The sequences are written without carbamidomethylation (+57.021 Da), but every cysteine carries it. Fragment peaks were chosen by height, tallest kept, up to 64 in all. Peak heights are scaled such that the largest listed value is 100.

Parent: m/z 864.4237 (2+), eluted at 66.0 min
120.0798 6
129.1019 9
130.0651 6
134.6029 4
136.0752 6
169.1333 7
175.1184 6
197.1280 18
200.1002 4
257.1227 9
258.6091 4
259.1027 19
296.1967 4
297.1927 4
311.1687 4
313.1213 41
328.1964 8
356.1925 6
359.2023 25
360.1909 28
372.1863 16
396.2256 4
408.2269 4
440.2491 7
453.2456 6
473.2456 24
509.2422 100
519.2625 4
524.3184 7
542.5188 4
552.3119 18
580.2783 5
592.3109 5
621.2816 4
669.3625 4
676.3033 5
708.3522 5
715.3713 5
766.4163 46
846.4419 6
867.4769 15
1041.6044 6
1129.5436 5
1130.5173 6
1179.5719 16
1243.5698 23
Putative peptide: SGNLLNDM(+15.99)TPPVNPSR (very strong)
Theoretical neutral mass: 1726.8308 Da | Matched intensity: 33% | Protein: Calnexin (CANX, P27824) | Species: Homo sapiens | Residues the ladder does not order: S1-N3, N6-T9, P11-V12, P14-S15
Assignments:
- y1, 175.1184
- y3, 359.2023
- y4, 473.2456
- y6, 669.3625
- y7, 766.4163
- y11, 1243.5698
- b3, 259.1027
- b4, 372.1863
- y11-CH4SO, 1179.5719
- internal-PVN, 311.1687
- internal-PPVNPS, 592.3109

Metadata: The biological source of the sample is Homo sapiens. Sample conditions: material: cultured cells; medium: RPMI 1640 with 10% fetal calf serum. MS/MS fragmentation: HCD.